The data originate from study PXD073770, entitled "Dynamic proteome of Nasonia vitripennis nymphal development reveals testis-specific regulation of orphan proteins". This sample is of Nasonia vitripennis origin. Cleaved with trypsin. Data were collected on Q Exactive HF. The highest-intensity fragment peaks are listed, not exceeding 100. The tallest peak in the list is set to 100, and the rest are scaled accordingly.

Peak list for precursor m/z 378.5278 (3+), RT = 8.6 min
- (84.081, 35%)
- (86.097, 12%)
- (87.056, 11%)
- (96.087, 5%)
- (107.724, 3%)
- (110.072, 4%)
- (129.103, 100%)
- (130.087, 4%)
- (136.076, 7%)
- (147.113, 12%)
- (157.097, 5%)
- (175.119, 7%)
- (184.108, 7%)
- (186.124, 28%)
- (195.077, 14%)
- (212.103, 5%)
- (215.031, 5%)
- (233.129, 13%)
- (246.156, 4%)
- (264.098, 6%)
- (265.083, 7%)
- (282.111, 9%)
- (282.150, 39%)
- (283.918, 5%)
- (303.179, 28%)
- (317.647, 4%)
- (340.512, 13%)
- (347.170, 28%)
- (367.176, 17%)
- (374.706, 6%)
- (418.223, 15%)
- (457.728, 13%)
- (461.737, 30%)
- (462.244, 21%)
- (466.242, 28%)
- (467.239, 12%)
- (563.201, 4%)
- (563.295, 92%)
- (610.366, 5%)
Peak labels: 84.081 (immonium K-NH3), 87.056 (a1), 136.076 (immonium Y), 175.119 (y1), 184.108 (a2), 186.124 (int. GK), 195.077 (b2-NH3), 212.103 (b2), 246.156 (y2), 282.111 (b3-NH3), 282.150 (y5++), 303.179 (y3), 340.512 (y10+++), 374.706 (y7++), 418.223 (y8++), 461.737 (y9++), 466.242 (y4), 563.295 (y5)
Suggested sequence: NPSSGKPYGAR (prob. 99%)
Modifications: none | Formula: C48H76N16O16 | Monoisotopic mass: 1132.5625 Da | Explained intensity: 57% | Bonds covered: 9 of 10 | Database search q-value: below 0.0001 | Protein match: Fructose-1,6-bisphosphatase isozyme 2 (100114529, A0A7M7IPB6) | Residues: 236-246 | Precursor neutral mass: 1132.562 Da | Stretches of unproven order: G5-K6